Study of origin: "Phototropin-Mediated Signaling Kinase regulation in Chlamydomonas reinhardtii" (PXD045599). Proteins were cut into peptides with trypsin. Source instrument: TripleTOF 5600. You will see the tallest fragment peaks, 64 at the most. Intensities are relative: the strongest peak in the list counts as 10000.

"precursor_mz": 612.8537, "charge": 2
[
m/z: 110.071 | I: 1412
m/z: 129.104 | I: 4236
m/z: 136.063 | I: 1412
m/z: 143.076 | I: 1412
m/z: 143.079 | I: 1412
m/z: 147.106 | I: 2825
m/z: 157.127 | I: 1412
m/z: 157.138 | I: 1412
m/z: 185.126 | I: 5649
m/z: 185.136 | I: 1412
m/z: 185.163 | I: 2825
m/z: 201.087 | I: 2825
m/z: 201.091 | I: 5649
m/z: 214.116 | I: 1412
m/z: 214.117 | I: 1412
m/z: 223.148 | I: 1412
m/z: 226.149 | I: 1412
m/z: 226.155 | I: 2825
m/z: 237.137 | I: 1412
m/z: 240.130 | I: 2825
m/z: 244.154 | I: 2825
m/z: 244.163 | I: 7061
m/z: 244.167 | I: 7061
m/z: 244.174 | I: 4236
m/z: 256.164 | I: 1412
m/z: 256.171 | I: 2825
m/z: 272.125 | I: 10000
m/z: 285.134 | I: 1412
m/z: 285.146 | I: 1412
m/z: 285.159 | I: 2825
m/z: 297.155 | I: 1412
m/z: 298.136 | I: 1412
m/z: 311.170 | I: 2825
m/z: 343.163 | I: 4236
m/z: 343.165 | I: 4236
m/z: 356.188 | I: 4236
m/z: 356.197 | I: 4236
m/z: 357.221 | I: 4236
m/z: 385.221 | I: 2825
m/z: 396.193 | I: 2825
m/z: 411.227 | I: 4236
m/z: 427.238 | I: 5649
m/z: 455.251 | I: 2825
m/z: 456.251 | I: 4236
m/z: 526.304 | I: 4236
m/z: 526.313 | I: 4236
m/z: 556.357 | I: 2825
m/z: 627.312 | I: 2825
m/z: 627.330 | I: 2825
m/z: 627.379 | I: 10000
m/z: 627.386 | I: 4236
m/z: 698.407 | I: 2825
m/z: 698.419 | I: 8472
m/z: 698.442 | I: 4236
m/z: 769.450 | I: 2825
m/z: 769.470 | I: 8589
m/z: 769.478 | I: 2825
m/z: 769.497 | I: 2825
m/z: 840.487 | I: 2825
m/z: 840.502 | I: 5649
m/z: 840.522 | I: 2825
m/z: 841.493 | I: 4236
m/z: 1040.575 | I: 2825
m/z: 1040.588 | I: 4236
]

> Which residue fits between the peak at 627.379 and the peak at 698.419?
Delta = 71.040; match: alanine (A) (residue mass 71.037).

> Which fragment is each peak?
y7 627.379 | y8 698.419 | y2 244.167 | b2 185.126 | b5 456.251 | y2-H2O 226.155 | y9 769.450 | y10 840.487 | y12 1040.575 | int. AAA 214.117 | b3 256.164

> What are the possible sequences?
LAAEAAAAAAAVPK (99%)

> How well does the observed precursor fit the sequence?
Theory gives m/z 612.8510; the error is then +4.5 ppm.

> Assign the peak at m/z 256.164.
Peak at m/z 256.164, assigned b3: the first 3 residues (LAA), charge 1+.

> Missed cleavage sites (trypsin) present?
No missed sites.

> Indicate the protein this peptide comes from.
NAD(P)-binding domain-containing protein (CHLRE_06g269050v5, A0A2K3DN68), residues 735 to 748.